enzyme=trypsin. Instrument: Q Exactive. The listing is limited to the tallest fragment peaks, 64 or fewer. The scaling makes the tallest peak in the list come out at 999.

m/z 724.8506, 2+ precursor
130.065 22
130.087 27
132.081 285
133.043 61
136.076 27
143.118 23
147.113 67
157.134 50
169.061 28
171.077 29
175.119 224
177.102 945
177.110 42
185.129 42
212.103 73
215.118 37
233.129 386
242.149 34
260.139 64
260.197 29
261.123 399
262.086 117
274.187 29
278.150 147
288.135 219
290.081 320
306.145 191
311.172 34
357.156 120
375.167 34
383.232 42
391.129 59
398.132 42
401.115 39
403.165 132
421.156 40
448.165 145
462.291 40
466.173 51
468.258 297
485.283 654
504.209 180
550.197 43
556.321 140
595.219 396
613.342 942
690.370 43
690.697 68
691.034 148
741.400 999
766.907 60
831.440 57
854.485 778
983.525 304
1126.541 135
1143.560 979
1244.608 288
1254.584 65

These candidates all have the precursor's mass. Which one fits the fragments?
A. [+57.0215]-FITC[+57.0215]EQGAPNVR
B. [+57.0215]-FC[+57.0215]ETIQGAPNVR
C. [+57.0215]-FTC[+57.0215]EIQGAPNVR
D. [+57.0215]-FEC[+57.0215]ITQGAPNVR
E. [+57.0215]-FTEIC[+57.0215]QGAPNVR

Selected: C, [+57.0215]-FTC[+57.0215]EIQGAPNVR.

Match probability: 90%
Interpreted peaks:
133.04 immonium C(cam)
175.12 y1
177.10 a1
212.10 internal PN
242.15 internal IQ
262.09 internal TC[+57.0215]
274.19 y2
278.15 a2
288.14 b2-H2O
290.08 internal C[+57.0215]E
306.15 b2
311.17 internal PNV
391.13 internal TC[+57.0215]E
403.17 internal C[+57.0215]EI
448.17 b3-H2O
466.17 b3
468.26 y4-NH3
485.28 y4
504.21 internal TC[+57.0215]EI
556.32 y5
595.22 b4
613.34 y6
741.40 y7
854.49 y8
983.53 y9
1126.54 y10-NH3
1143.56 y10
1244.61 y11